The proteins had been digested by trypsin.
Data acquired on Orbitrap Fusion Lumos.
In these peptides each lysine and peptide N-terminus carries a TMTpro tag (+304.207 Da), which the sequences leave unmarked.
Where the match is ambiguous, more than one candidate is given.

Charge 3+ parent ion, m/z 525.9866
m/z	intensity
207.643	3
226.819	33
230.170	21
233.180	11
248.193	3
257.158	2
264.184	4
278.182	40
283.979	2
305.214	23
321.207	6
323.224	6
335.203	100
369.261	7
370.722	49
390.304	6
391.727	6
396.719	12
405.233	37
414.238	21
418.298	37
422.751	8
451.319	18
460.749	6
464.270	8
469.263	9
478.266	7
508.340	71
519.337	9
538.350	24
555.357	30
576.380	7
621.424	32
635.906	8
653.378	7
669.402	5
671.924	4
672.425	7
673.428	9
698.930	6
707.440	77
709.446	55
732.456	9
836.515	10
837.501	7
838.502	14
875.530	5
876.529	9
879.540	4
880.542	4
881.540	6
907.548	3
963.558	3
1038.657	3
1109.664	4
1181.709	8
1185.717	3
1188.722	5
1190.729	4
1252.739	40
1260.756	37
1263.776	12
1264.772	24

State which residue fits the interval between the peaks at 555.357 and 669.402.
Subtraction gives 114.045, which matches the residue mass of asparagine (N) (114.043).

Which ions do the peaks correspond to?
451.319,y1 +K
508.340,y2 +G
621.424,y3 +L
836.515,y5 +SQ
907.548,y6 +A
418.298,b1 +L
555.357,b2 +H
278.182,b2^2
669.402,b3 +N
335.203,b3^2
370.722,b4^2 +A
414.238,b5^2 +S
478.266,b6^2 +Q
732.456,y4-NH3
405.233,b5-H2O^2
469.263,b6-H2O^2
390.304,a1
305.214,whole tag

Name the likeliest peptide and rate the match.
LHNASQLGK (confident)

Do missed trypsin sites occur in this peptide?
None.

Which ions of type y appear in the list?
y1, y2, y3, y5 and y6.